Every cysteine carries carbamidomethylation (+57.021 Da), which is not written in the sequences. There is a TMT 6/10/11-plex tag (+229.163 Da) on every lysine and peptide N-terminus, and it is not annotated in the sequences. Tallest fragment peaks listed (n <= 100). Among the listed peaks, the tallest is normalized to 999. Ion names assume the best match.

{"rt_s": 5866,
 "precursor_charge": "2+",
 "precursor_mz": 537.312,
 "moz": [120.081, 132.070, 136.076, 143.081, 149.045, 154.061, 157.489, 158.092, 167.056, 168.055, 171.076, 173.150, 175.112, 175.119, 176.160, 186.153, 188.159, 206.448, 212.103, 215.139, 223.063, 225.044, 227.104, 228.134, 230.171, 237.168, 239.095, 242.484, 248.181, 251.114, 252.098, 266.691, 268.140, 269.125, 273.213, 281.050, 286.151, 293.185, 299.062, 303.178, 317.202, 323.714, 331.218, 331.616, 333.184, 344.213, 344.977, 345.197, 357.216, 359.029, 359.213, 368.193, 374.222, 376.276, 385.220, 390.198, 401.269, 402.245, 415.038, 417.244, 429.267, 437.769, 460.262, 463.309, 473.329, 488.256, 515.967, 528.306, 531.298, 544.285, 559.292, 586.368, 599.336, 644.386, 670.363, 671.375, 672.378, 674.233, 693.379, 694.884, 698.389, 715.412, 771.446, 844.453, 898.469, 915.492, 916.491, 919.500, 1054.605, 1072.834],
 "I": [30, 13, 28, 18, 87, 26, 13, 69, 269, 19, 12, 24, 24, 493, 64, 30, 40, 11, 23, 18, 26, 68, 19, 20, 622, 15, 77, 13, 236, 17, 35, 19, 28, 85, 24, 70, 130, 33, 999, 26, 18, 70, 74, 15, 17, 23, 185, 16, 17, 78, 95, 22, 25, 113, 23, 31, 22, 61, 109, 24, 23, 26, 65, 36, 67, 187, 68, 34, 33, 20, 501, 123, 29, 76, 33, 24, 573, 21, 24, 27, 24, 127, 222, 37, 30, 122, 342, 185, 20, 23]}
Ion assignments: 175.119 -> y1, 303.178 -> y2, 402.245 -> y3, 586.368 -> y5, 715.412 -> y6, 359.213 -> b1, 488.256 -> b2, 559.292 -> b3, 672.378 -> b4, 771.446 -> b5, 158.092 -> y1-NH3, 286.151 -> y2-NH3, 385.220 -> y3-NH3, 698.389 -> y6-NH3, 331.218 -> a1, 460.262 -> a2, 531.298 -> a3, 644.386 -> a4, 528.306 -> precursor-H2O^2, 230.171 -> cleaved tag
Leading candidate: EEALVQR (confidence 0.95)
Formula: C43[13C]4H81N12[15N]O15
Cleavages seen: 6 of 6
Protein's organism: Homo sapiens
Measured neutral mass: 1072.609 Da

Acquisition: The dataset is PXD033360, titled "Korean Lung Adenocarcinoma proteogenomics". The sample originates from Homo sapiens. Recorded for this sample: material: lung tissue; clinical group: never-smoker lung adenocarcinoma without EGFR or ALK alteration; extract: tryptic peptides, high-pH reversed-phase fraction, global proteome; fraction: 15. Digestion: trypsin. Fragmentation was carried out by HCD, with Q Exactive as the instrument.